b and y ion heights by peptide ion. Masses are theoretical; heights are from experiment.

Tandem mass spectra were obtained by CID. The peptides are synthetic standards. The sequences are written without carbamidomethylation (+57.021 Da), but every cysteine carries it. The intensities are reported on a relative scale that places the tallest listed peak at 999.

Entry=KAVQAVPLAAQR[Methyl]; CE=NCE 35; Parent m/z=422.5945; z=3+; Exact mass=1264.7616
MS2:
  189.135 (10) y1
  230.137 (30) y4^2+
  249.655 (20) b5^2+
  299.190 (10) b6^2+
  299.208 (360) b3
  317.193 (30) y2
  335.206 (999) y6^2+
  347.716 (100) b7^2+
  384.740 (10) y7^2+
  388.230 (100) y3
  404.258 (60) b8^2+
  439.777 (140) b9^2+
  459.267 (120) y4
  475.295 (50) b10^2+
  498.303 (190) b5
  533.822 (110) y10^2+
  572.352 (20) y5
  597.372 (380) b6
  669.404 (370) y6
  807.509 (20) b8
//

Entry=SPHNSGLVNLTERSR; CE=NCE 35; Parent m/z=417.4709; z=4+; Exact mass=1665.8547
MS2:
  175.119 (10) y1
  185.092 (20) b2
  218.601 (10) b4^2+
  262.151 (30) y2
  290.627 (60) b6^2+
  292.495 (30) y7^3+
  324.675 (210) y5^2+
  325.517 (370) y8^3+
  347.169 (160) b7^2+
  363.212 (60) y9^3+
  381.217 (210) y6^2+
  382.219 (20) y10^3+
  396.704 (150) b8^2+
  411.230 (20) y11^3+
  436.194 (10) b4
  438.238 (969) y7^2+
  453.725 (20) b9^2+
  487.773 (999) y8^2+
  494.931 (150) y13^3+
  510.267 (30) b10^2+
  523.226 (10) b5
  527.281 (90) y14^3+
  544.315 (160) y9^2+
  572.825 (90) y10^2+
  580.247 (120) b6
  693.331 (210) b7
//

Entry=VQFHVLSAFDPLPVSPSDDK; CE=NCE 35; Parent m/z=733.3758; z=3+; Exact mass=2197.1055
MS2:
  262.140 (30) y2
  422.706 (609) y8^2+
  479.248 (10) y9^2+
  515.279 (40) b9^2+
  527.774 (539) y10^2+
  561.251 (70) y5
  572.793 (150) b10^2+
  585.288 (80) y11^2+
  611.330 (10) b5
  621.319 (110) b11^2+
  648.284 (190) y6
  658.822 (40) y12^2+
  677.861 (759) b12^2+
  694.341 (10) y13^2+
  724.414 (40) b6
  747.352 (30) y7
  775.922 (120) b14^2+
  811.446 (20) b7
  819.438 (70) b15^2+
  844.405 (999) y8
  882.483 (50) b8
  957.489 (60) y9
  968.994 (30) b18^2+
  985.997 (30) y18^2+
  1026.507 (10) b19^2+
  1029.552 (90) b9
  1054.542 (180) y10
  1144.579 (270) b10
  1169.568 (40) y11
  1354.715 (160) b12
//

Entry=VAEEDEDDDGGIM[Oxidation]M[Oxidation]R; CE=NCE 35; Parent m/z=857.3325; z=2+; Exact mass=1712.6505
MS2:
  300.155 (50) b3
  322.154 (150) y2
  406.175 (40) y7^2+
  429.198 (110) b4
  469.190 (989) y3
  544.225 (210) b5
  582.274 (230) y4
  639.295 (440) y5
  643.237 (40) y11^2+
  673.268 (130) b6
  696.317 (999) y6
  707.758 (90) y12^2+
  772.280 (390) y13^2+
  788.294 (300) b7
  807.798 (160) y14^2+
  811.344 (609) y7
  903.321 (280) b8
  926.371 (519) y8
  1018.348 (619) b9
  1041.398 (659) y9
  1075.370 (200) b10
  1132.391 (130) b11
  1170.440 (460) y10
  1245.475 (559) b12
  1285.467 (539) y11
  1392.511 (120) b13
  1414.510 (200) y12
  1539.546 (70) b14
  1543.552 (20) y13
//

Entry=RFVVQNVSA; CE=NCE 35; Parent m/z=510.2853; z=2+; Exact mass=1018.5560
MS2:
  177.087 (190) y2
  276.155 (20) y3
  372.711 (90) b6^2+
  390.198 (40) y4
  403.245 (50) b3
  422.245 (569) b7^2+
  465.761 (999) b8^2+
  502.314 (240) b4
  518.257 (20) y5
  617.325 (30) y6
  630.372 (70) b5
  744.415 (120) b6
  843.484 (539) b7
//

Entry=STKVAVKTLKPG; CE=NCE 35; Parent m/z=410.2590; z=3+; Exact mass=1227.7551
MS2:
  173.092 (270) y2
  189.087 (90) b2
  244.147 (30) b5^2+
  258.163 (140) y5^2+
  301.187 (130) y3
  317.182 (30) b3
  322.211 (160) y6^2+
  357.729 (100) b7^2+
  371.745 (40) y7^2+
  414.271 (110) y4
  416.250 (40) b4
  456.797 (160) y9^2+
  464.795 (50) b9^2+
  487.287 (190) b5
  515.319 (529) y5
  520.845 (999) y10^2+
  528.842 (140) b10^2+
  571.369 (100) y11^2+
  586.356 (400) b6
  643.414 (90) y6
  714.451 (130) b7
  813.519 (20) y8
  912.588 (10) y9
  928.583 (20) b9
//

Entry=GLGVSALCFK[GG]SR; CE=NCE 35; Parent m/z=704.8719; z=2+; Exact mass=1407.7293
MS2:
  228.134 (70) b3
  262.151 (140) y2
  327.203 (100) b4
  414.235 (80) b5
  462.740 (70) y6^2+
  485.272 (100) b6
  498.258 (40) y7^2+
  504.289 (300) y3
  541.774 (230) y8^2+
  574.300 (30) b10^2+
  591.308 (140) y9^2+
  598.356 (200) b7
  617.816 (30) b11^2+
  619.819 (490) y10^2+
  651.357 (460) y4
  676.361 (160) y11^2+
  758.387 (100) b8
  811.388 (989) y5
  905.455 (60) b9
  924.472 (619) y6
  995.509 (370) y7
  1082.541 (999) y8
  1147.593 (170) b10
  1181.609 (20) y9
  1234.625 (70) b11
  1238.631 (30) y10
//

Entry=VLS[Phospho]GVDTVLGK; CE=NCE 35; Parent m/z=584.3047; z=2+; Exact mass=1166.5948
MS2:
  204.134 (220) y2
  213.160 (230) b2
  259.171 (20) y5^2+
  317.218 (260) y3
  366.219 (10) y7^2+
  380.158 (180) b3
  394.729 (40) y8^2+
  416.287 (100) y4
  437.180 (60) b4
  478.228 (20) y9^2+
  517.334 (220) y5
  534.770 (819) y10^2+
  632.361 (639) y6
  651.275 (100) b6
  731.430 (100) y7
  752.323 (40) b7
  788.451 (320) y8
  851.391 (80) b8
  955.450 (999) y9
  964.475 (100) b9
  1021.497 (50) b10
  1068.534 (30) y10
//

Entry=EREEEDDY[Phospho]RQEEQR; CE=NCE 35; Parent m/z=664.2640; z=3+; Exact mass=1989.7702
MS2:
  286.151 (40) b2
  303.178 (160) y2
  415.194 (10) b3
  423.215 (30) y6^2+
  432.220 (70) y3
  544.236 (999) b4
  561.263 (30) y4
  573.685 (20) b8^2+
  602.243 (340) y8^2+
  651.735 (50) b9^2+
  659.757 (60) y9^2+
  673.279 (30) b5
  689.321 (30) y5
  715.765 (70) b10^2+
  724.278 (30) y10^2+
  780.286 (80) b11^2+
  788.306 (100) b6
  844.807 (130) b12^2+
  845.422 (80) y6
  853.320 (40) y12^2+
  903.333 (360) b7
  908.836 (70) b13^2+
//

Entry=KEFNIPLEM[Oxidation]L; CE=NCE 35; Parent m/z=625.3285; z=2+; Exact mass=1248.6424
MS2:
  258.145 (30) b2
  279.137 (50) y2
  405.213 (30) b3
  408.180 (40) y3
  486.263 (20) b8^2+
  519.256 (30) b4
  559.781 (170) b9^2+
  618.317 (999) y5
  632.340 (500) b5
  729.393 (10) b6
  731.401 (40) y6
  842.477 (50) b7
  845.444 (20) y7
  971.520 (100) b8
//